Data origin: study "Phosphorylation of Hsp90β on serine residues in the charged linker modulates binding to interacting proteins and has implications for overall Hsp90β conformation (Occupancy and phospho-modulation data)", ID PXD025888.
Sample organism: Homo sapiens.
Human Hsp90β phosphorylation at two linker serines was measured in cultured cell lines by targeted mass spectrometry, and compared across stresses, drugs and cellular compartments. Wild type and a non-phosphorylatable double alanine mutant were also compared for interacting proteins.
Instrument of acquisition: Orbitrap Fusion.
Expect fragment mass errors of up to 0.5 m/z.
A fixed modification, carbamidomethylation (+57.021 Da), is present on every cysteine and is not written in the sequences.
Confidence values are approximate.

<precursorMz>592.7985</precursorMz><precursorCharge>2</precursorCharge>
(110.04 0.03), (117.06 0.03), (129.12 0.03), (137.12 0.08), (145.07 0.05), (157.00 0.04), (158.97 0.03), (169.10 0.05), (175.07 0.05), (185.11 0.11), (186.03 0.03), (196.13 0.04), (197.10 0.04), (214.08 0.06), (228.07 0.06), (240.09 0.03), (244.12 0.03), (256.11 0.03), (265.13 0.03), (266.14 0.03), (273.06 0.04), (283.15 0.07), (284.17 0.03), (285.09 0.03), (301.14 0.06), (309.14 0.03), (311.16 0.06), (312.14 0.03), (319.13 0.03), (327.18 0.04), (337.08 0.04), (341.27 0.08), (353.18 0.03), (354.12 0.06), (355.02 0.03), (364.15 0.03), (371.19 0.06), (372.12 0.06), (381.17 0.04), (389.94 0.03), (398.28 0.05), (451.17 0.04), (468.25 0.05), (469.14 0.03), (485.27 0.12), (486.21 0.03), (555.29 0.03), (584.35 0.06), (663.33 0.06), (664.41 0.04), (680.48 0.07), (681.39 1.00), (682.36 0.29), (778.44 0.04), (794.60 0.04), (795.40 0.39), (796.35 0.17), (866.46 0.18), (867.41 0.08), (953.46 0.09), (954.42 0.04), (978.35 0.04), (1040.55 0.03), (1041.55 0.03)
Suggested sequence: GSSSANPVNSVR(+10) (confidence 99%)
Mods: a heavy SILAC label on R12
Formula: C40[13C]6H79N13[15N]4O19
Calculated mass: 1183.5821 Da
Bonds covered: 10 of 11
Taxon: Homo sapiens
Peaks accounted for: 681.39 is y6 | 795.40 is y7 | 682.36 is y6 iso1 | 866.46 is y8 | 485.27 is y4 | 185.11 is y1 | 953.46 is y9 | 341.27 is y6 2+ | 867.41 is y8 iso1 | 584.35 is y5 | 214.08 is b3-H2O | 663.33 is y6-H2O | 301.14 is b4-H2O | 371.19 is y3 | 145.07 is b2 | 954.42 is y9 iso1 | 778.44 is y7-NH3 | 319.13 is b4 | 284.17 is y2 | 353.18 is y3-H2O | 1040.55 is y10 | 117.06 is a2